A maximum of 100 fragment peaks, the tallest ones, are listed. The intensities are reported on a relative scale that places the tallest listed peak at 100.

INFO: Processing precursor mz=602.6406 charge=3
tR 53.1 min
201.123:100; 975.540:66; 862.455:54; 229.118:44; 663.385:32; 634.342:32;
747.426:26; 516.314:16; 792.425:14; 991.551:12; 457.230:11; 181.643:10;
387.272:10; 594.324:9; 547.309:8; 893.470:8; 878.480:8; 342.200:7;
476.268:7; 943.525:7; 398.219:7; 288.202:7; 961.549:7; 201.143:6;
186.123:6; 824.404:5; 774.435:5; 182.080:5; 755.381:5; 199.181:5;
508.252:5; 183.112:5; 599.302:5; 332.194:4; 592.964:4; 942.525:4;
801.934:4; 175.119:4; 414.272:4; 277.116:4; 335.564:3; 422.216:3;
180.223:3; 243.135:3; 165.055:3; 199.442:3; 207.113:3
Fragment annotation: y1 175.119, y2 288.202, y5²⁺ 332.194, internal-EVL 342.200, y3 387.272, b3 398.219, b8²⁺ 457.230, y4 516.314, y5 663.385, b6 755.381, y6 792.425, b7-H2O 824.404, y7 893.470
Peptide matches:
- FIHLDESATEFEVLR: confident
PTMs: none | Chemical formula: C82H124N20O26 | Theoretical neutral mass: 1804.8996 Da | Error: +0.2 ppm | Intensity explained: 22% | Bonds covered: 9 of 14 | Protein match: C-1-tetrahydrofolate synthase, cytoplasmic (ADE3, P07245) | Residues: 68-82 | Neutral mass: 1804.900 Da | Termini: one end was not made by the enzyme

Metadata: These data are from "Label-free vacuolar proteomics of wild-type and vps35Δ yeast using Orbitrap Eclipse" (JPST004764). Source organism: Saccharomyces cerevisiae. Conditions of this sample: strain: BY4741; material: isolated vacuoles; genotype: wild type; time: stationary phase. Proteins were proteolysed with trypsin. Peptides were fragmented with HCD and the spectra were recorded on Orbitrap Eclipse.